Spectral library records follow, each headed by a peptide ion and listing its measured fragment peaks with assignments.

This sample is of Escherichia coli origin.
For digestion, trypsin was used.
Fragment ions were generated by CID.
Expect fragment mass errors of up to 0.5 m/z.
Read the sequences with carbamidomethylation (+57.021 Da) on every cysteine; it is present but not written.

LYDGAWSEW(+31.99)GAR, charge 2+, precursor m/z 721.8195
mz 485.19 abund 33; mz 521.10 abund 14 [y4]; mz 569.87 abund 13;
mz 575.33 abund 13; mz 594.16 abund 15; mz 609.15 abund 13;
mz 620.29 abund 12; mz 629.15 abund 13; mz 629.87 abund 13;
mz 650.20 abund 18 [y5]; mz 658.23 abund 14; mz 677.21 abund 24;
mz 678.07 abund 23; mz 684.11 abund 12; mz 686.23 abund 17;
mz 688.34 abund 18; mz 690.11 abund 15; mz 698.22 abund 15;
mz 699.42 abund 18; mz 703.37 abund 68; mz 704.17 abund 86;
mz 705.02 abund 19; mz 706.14 abund 21 [b6]; mz 709.73 abund 14;
mz 712.73 abund 100 [precursor-H2O(2+)]; mz 737.25 abund 33 [y6]; mz 764.33 abund 16;
mz 779.33 abund 24; mz 816.33 abund 17; mz 861.14 abund 13;
mz 892.31 abund 18; mz 893.26 abund 22; mz 894.34 abund 25 [a8];
mz 923.33 abund 41 [y7]; mz 958.33 abund 28; mz 995.37 abund 12;
mz 1110.33 abund 14; mz 1140.26 abund 17 [b9]; mz 1166.35 abund 18 [y10];
mz 1257.45 abund 14
Est. probability: 0.90